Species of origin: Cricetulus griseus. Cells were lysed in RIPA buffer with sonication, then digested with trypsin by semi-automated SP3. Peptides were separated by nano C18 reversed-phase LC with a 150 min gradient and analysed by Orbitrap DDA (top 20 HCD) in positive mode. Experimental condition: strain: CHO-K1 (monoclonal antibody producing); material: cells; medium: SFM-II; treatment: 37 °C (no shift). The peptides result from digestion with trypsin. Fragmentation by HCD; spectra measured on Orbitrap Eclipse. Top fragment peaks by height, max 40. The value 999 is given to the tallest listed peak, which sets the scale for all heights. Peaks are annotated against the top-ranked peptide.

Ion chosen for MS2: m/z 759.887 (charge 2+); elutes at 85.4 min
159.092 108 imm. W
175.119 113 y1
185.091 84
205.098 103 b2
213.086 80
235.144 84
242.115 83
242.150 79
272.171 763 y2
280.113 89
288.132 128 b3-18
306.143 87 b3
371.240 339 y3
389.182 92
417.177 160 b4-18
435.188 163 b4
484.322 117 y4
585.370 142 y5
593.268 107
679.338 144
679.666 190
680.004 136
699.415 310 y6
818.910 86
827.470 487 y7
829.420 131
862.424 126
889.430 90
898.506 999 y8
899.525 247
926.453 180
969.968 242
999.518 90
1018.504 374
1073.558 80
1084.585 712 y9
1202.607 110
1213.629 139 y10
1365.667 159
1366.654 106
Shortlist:
* FGTEWAQNTIVPR: secure, 99%
Modifications: none
Molecular formula: C69H103N19O20
Cleavages seen: 11 of 12
Taxon: Cricetulus griseus
Neutral mass: 1517.759 Da
Order taken from the database: F1-G2
Likely interfering peptide: AAVPSGASTGIYEALELRDNDK (3+, m/z 759.71): 242.150: b3 | 889.430: y7 | 1073.558: y9 | 1365.667: y11